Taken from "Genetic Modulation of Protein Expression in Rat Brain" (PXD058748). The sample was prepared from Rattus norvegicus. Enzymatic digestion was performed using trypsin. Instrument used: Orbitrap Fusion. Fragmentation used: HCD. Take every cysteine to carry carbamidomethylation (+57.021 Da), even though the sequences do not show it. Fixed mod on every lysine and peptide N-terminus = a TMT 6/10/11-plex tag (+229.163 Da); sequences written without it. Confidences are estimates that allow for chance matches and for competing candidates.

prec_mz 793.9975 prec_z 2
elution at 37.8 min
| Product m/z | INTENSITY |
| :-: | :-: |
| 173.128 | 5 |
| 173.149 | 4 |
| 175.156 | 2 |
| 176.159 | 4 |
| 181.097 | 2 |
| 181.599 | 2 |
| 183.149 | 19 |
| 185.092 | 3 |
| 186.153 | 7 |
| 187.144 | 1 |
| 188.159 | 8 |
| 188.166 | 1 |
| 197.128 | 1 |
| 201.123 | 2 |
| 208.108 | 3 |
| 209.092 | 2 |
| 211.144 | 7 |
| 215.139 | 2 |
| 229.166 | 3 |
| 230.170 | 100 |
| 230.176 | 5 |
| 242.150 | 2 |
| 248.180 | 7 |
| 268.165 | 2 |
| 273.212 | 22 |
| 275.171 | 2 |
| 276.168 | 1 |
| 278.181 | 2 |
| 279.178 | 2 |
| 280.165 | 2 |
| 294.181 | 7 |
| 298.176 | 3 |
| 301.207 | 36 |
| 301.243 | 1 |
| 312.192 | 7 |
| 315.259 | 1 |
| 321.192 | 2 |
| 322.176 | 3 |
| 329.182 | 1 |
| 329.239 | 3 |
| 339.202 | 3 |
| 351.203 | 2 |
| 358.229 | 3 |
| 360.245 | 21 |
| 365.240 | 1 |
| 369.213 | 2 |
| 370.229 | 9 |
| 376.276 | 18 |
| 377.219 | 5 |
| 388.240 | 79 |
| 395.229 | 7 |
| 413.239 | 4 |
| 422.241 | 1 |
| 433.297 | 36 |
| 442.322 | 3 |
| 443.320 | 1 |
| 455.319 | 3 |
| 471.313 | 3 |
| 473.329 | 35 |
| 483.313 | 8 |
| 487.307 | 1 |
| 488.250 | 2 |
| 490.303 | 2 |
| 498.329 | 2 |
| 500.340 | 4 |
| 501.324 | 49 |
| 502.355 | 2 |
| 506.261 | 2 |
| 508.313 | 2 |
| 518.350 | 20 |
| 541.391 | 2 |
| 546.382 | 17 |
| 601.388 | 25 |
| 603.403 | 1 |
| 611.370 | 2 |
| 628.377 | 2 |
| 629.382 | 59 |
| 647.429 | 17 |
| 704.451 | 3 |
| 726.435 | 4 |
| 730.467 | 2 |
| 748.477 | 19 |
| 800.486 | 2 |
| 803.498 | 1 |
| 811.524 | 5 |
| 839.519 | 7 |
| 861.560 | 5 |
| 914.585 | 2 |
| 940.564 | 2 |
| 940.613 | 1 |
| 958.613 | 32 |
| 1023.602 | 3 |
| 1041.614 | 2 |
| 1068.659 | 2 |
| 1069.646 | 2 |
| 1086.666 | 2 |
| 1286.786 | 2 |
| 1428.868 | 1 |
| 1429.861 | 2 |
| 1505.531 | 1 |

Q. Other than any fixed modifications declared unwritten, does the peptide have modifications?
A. No.

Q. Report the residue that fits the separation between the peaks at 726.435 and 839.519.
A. Gap: 113.084 | Match: leucine or isoleucine (L/I) | Residue mass: 113.084

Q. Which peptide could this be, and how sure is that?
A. ASLQPITTLGK (99%)

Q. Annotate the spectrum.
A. int SL-CO at 173.128 | int PI-CO at 183.149 | int IT-CO at 187.144 | int IT-H2O at 197.128 | int SL at 201.123 | int PI at 211.144 | int IT at 215.139 | cleaved tag at 230.170 | int LQ at 242.150 | a1 at 273.212 | int PIT-H2O at 294.181 | b1 at 301.207 | int PIT at 312.192 | int SLQ at 329.182 | int LQP at 339.202 | a2 at 360.245 | b2-H2O at 370.229 | y1 at 376.276 | b2 at 388.240 | int PITT at 413.239 | y2 at 433.297 | a3 at 473.329 | b3-H2O at 483.313 | b3 at 501.324 | y3 at 546.382 | a4 at 601.388 | b4-H2O at 611.370 | b4 at 629.382 | y4 at 647.429 | b5 at 726.435 | y5-H2O at 730.467 | y5 at 748.477 | a6 at 811.524 | b6 at 839.519 | y6 at 861.560 | b7 at 940.564 | y7 at 958.613 | b8-H2O at 1023.602 | b8 at 1041.614 | y8-H2O at 1068.659 | y8-NH3 at 1069.646 | y8 at 1086.666 | y10 at 1286.786

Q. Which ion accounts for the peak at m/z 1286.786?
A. The signal at m/z 1286.786 is annotated y10: the last 10 residues (SLQPITTLGK), charge 1+.

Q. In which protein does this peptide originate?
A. Inactive tyrosine-protein kinase 7 (Ptk7, A0A8I6ALM9), residues 803 to 813; the same sequence is also encoded elsewhere (other genes: 1).

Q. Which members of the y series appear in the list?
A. y1, y2, y3, y4, y5, y6, y7, y8 and y10.